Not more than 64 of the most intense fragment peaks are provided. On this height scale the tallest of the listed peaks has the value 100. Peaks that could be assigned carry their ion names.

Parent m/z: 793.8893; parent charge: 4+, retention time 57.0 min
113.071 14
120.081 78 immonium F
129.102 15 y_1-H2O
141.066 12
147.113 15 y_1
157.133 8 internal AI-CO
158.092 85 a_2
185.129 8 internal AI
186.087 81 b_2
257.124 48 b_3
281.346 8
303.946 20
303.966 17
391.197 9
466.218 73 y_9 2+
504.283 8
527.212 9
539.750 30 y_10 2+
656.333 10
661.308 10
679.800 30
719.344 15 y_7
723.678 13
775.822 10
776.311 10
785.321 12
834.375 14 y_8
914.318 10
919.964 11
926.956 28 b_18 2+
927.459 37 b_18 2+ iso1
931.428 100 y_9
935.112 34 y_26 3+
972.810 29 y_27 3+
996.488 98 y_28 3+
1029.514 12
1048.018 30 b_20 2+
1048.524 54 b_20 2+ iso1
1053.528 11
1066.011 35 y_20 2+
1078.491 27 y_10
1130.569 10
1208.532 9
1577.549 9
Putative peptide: NAAIENDSVKPTRPSSNAIEFPDANC[Carbamidomethyl]AGVK
Estimated confidence: 90%
Competing matches: none close
Modifications: carbamidomethylation on C26 | Chemical formula: C133H214N40O48S | Calculated mass: 3171.5255 Da | Precursor mass error: +0.8 ppm | Share of listed intensity explained: 78% | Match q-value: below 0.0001 | Stretches of unproven order: N1-A2, E5-K10, P11-A18, I19-E20, A24-V29

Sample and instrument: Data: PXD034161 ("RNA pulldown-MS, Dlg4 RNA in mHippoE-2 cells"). The sample is from Mus musculus. The study seeks RNA-binding proteins that prefer m6A-modified RNA, using a biotinylated RNA bait from a known m6A site in the Dlg4 (PSD-95) mRNA 3'-UTR. Lysates of a mouse hippocampal cell line were pulled down with m6A-RNA, unmodified A-RNA or no RNA, and the eluates were compared by proteomics. Sample details: strain: mHippoE-2; material: hippocampal cell line lysate; extract: RNA pulldown, streptavidin-agarose, biotin elution. The sample was digested using trypsin. Instrument of acquisition: Q Exactive HF.